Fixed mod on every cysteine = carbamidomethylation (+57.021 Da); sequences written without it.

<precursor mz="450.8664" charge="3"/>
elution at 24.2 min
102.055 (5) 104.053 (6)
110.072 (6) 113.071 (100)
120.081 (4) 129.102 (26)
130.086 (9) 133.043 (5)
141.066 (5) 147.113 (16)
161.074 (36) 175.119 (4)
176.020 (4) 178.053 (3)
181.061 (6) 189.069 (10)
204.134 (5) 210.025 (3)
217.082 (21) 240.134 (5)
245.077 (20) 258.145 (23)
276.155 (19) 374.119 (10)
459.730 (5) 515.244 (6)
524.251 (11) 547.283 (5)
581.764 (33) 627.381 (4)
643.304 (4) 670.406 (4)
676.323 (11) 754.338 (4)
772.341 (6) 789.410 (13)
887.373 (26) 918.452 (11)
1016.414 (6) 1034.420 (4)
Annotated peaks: 147.113 (y1 +K), 276.155 (y2 +E), 547.283 (y4 +RD), 676.323 (y5 +E), 789.410 (y6 +L), 918.452 (y7 +E), 459.730 (y7(2+)), 524.251 (y8(2+) +E), 581.764 (y9(2+) +D), 189.069 (b2 +GM), 129.102 (y1-H2O), 130.086 (y1-NH3), 258.145 (y2-H2O), 515.244 (y8-H2O(2+)), 161.074 (a2), 217.082 (internal DE-CO), 245.077 (internal DE), 374.119 (internal DEE), 102.055 (immonium E), 104.053 (immonium M)
First choice: GMDEELERDEK
Probability correct: 99%
Modifications: none
Calculated monoisotopic mass: 1349.5769 Da
Mass error: +0.3 ppm
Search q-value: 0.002
Taxon: Sus scrofa
Measured neutral mass: 1349.577 Da
Specificity: one end was not made by the enzyme
Residues whose order the peaks leave open: G1-M2, R8-D9

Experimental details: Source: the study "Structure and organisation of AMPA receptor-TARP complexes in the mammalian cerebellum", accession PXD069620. The sample analysed here came from Sus scrofa domesticus. Experimental condition: material: cerebellar synaptosome AMPA receptor complexes; treatment: GluA4 nanobody (Nb74) pull-down. The protein sample was treated with trypsin for digestion. Spectra were recorded on Q Exactive Plus using HCD fragmentation.